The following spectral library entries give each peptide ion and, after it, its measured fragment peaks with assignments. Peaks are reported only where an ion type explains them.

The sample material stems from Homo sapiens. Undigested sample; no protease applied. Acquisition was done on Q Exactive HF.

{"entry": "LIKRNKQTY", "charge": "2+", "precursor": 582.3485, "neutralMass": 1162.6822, "moz": [982.62, 937.52, 920.50, 881.57, 809.42, 753.51, 625.41, 573.84, 525.80, 469.27, 441.29, 432.28, 393.18, 283.13, 265.12, 227.18, 199.18, 182.08, 136.08, 101.07, 86.10, 84.08, 84.05], "rel_int": [26, 58, 9, 29, 8, 46, 6, 15, 6, 6, 10, 11, 11, 31, 6, 10, 68, 24, 16, 8, 59, 100, 17], "assignment": ["b(8)", "y(7)", "y(7)-NH3", "b(7)", "y(6)", "b(6)", "b(5)", "p-NH3^2+", "y(8)^2+", "y(7)^2+", "b(7)^2+", "b(7)-H2O^2+", "y(3)-H2O", "y(2)", "y(2)-H2O", "b(2)", "a(2)", "y(1)", "Imm-Y", "Imm-Q", "Imm-L/I", "Imm-K-NH3", "Imm-Q-NH3"]}
Confidence: confident, 99%

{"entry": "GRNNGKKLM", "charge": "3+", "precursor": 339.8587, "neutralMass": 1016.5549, "moz": [1017.56, 868.51, 755.43, 627.34, 442.22, 425.76, 391.24, 328.17, 150.06, 104.05, 87.06, 86.10, 84.08], "rel_int": [100, 42, 32, 34, 6, 6, 8, 10, 35, 38, 4, 10, 14], "assignment": ["p", "b(8)", "b(7)", "b(6)", "b(4)", "b(8)-H2O^2+", "y(3)", "b(3)", "y(1)", "Imm-M", "Imm-N", "Imm-L/I", "Imm-K-NH3"]}
Confidence: confident, 99%

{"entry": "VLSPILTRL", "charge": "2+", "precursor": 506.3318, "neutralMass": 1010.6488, "moz": [799.51, 712.47, 615.42, 502.34, 400.26, 391.25, 389.25, 300.19, 298.18, 227.18, 213.16, 201.12, 199.18, 185.17, 185.09, 157.10, 86.10, 72.08], "rel_int": [95, 100, 25, 62, 6, 6, 16, 20, 6, 12, 55, 7, 11, 85, 10, 15, 94, 57], "assignment": ["y(7)", "y(6)", "y(5)", "y(4)", "y(7)^2+", "y(7)-H2O^2+", "y(3)", "b(3)", "internal-LSP", "internal-IL", "b(2)", "internal-LS", "internal-IL-CO", "a(2)", "internal-SP", "internal-SP-CO", "Imm-L/I", "Imm-V"]}
Confidence: confident, 99%

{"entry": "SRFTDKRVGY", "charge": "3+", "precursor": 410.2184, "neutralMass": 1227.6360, "moz": [1228.64, 1047.58, 737.40, 622.37, 607.28, 605.35, 494.27, 492.26, 446.24, 391.21, 311.69, 244.14, 239.10, 227.11, 182.08, 136.08, 120.08], "rel_int": [100, 11, 3, 4, 15, 10, 4, 2, 3, 2, 6, 3, 3, 2, 18, 21, 3], "assignment": ["p", "b(9)", "y(6)", "y(5)", "b(5)", "y(5)-NH3", "y(4)", "b(4)", "b(7)^2+", "b(3)", "y(5)^2+", "b(2)", "y(2)", "b(2)-NH3", "y(1)", "Imm-Y", "Imm-F"]}
Confidence: confident, 99%

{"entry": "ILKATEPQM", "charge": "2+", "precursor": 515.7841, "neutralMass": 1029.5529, "moz": [804.40, 656.40, 638.39, 430.23, 426.31, 375.17, 358.14, 278.12, 261.09, 260.11, 227.18, 199.18, 150.06, 104.05, 102.06, 101.07, 86.10, 84.08, 84.05, 74.06], "rel_int": [26, 31, 7, 13, 4, 29, 23, 5, 10, 8, 14, 40, 27, 10, 16, 8, 100, 27, 10, 9], "assignment": ["y(7)", "b(6)", "b(6)-H2O", "internal-KATE", "b(4)", "y(3)", "y(3)-NH3", "y(2)", "y(2)-NH3", "y(2)-H2O", "b(2)", "a(2)", "y(1)", "Imm-M", "Imm-E", "Imm-Q", "Imm-L/I", "Imm-K-NH3", "Imm-E-H2O", "Imm-T"]}
Confidence: confident, 99%